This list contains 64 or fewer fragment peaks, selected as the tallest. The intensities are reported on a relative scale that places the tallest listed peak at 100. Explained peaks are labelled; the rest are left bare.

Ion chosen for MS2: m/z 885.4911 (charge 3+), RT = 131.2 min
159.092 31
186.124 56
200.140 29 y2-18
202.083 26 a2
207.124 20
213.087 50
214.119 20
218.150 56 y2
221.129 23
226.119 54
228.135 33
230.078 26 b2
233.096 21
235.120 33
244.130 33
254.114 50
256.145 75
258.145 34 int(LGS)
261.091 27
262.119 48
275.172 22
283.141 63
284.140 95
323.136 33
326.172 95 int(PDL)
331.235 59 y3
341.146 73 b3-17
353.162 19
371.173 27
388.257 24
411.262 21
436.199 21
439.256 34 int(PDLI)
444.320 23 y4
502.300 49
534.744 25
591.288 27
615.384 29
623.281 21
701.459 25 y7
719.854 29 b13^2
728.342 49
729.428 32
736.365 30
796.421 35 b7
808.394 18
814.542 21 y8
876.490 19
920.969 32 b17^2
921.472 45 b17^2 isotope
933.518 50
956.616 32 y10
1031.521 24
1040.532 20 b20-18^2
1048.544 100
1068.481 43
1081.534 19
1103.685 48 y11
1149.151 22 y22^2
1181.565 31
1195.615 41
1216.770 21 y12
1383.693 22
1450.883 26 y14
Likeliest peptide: NDKPDLIYASSPHLFAALGSLILAK
Confidence in the match: very strong, 99%
Modifications: none
Precursor mass error: +1.3 ppm
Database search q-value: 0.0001
Taxon: Fusobacterium nucleatum
Precursor neutral mass: 2653.451 Da

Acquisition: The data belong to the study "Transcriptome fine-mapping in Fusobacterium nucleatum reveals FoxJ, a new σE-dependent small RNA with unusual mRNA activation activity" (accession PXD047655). The sample under study is from Fusobacterium nucleatum subsp. nucleatum ATCC 23726. Recorded for this sample: strain: ATCC 23726; material: cells; genome: NZ_CP028109.1. Proteolysis was carried out with trypsin. Instrument: Orbitrap Fusion, HCD.